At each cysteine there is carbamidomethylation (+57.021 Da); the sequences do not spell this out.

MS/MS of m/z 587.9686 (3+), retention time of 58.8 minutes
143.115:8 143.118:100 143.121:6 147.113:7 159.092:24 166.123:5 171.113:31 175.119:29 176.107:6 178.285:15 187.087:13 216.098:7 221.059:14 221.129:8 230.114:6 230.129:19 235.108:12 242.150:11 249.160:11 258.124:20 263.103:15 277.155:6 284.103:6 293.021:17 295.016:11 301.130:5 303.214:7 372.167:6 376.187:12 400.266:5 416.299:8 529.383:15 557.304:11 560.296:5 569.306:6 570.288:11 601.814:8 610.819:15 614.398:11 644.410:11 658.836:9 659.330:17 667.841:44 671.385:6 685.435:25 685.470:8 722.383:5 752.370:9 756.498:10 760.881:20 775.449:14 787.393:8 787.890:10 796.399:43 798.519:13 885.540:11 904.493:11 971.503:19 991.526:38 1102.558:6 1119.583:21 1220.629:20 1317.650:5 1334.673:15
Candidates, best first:
  GIAWNTQSEMDLLRK - 99%
Calculated mass: 1760.8880 Da; Matched intensity: 64%; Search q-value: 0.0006; From protein: Respiratory nitrate reductase 1 alpha chain (narG, P09152); Protein positions: 916-930; Neutral mass: 1760.884 Da
Annotated peaks:
143.115 8 n/a
143.118 100 a2
143.121 6 n/a
147.113 7 y1
159.092 24 W immonium
166.123 5 n/a
171.113 31 b2
175.119 29 n/a
176.107 6 n/a
178.285 15 n/a
187.087 13 n/a
216.098 7 internal NT
221.059 14 n/a
221.129 8 n/a
230.114 6 internal TQ
230.129 19 internal AW-CO
235.108 12 n/a
242.150 11 b3
249.160 11 n/a
258.124 20 internal AW
263.103 15 n/a
277.155 6 n/a
284.103 6 n/a
293.021 17 n/a
295.016 11 n/a
301.130 5 internal WN
303.214 7 y2
372.167 6 internal AWN
376.187 12 n/a
400.266 5 n/a
416.299 8 y3
529.383 15 y4
557.304 11 n/a
560.296 5 y9^2
569.306 6 n/a
570.288 11 n/a
601.814 8 y10-H2O^2
610.819 15 y10^2
614.398 11 n/a
644.410 11 y5
658.836 9 y11-H2O^2
659.330 17 y11-NH3^2
667.841 44 y11^2
671.385 6 n/a
685.435 25 n/a
685.470 8 n/a
722.383 5 n/a
752.370 9 y12-NH3^2
756.498 10 n/a
760.881 20 y12^2
775.449 14 y6
787.393 8 y13-H2O^2
787.890 10 y13-NH3^2
796.399 43 y13^2
798.519 13 n/a
885.540 11 n/a
904.493 11 y7
971.503 19 n/a
991.526 38 y8
1102.558 6 y9-NH3
1119.583 21 y9
1220.629 20 y10
1317.650 5 y11-NH3
1334.673 15 y11

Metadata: Source species: Escherichia coli. Digestion was done with trypsin. Measured on Orbitrap Fusion Lumos.